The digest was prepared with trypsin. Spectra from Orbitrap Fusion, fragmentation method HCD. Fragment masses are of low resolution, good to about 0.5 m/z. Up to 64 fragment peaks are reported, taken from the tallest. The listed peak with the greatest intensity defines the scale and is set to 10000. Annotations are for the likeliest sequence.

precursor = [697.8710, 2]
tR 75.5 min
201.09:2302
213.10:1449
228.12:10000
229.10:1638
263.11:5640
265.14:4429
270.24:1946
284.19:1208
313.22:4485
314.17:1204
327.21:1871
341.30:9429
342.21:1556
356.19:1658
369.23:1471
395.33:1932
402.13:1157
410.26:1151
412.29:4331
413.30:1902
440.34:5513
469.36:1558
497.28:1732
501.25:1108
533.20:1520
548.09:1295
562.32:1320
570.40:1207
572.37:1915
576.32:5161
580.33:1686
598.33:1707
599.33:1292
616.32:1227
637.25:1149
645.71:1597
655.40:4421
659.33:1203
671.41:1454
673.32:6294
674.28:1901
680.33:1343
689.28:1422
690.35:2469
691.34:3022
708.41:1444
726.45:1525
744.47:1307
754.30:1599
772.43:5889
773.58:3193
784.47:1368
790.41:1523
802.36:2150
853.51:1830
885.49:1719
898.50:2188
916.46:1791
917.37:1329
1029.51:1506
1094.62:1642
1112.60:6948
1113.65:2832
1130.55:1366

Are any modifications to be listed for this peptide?
Yes. To report: oxidation on M9.

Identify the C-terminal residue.
Phenylalanine, F.

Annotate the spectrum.
265.14 [y2] | 898.50 [y9] | 228.12 [b3] | 341.30 [b4] | 440.34 [b5] | 497.28 [b6] | 598.33 [b7] | 655.40 [b8] | 802.36 [b9] | 916.46 [b11] | 1029.51 [b12] | 1130.55 [b13] | 580.33 [b7-H2O] | 784.47 [b9-H2O] | 1112.60 [b13-H2O] | 313.22 [a4] | 412.29 [a5] | 469.36 [a6] | 570.40 [a7] | 917.37 [b11+i] | 1113.65 [b13-H2O+i]

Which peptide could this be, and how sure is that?
AGVLVGTGM(ox)GGLTVF (0.99)

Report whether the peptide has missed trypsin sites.
It has none.

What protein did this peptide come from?
3-oxoacyl-[acyl-carrier-protein] synthase I, chloroplastic (KAS1, P52410), residues 161 to 175 (other genes whose proteins hold it: 1).

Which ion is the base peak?
m/z 228.12 is b3: the first 3 residues (AGV), charge 1+.

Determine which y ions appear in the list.
y2 and y9.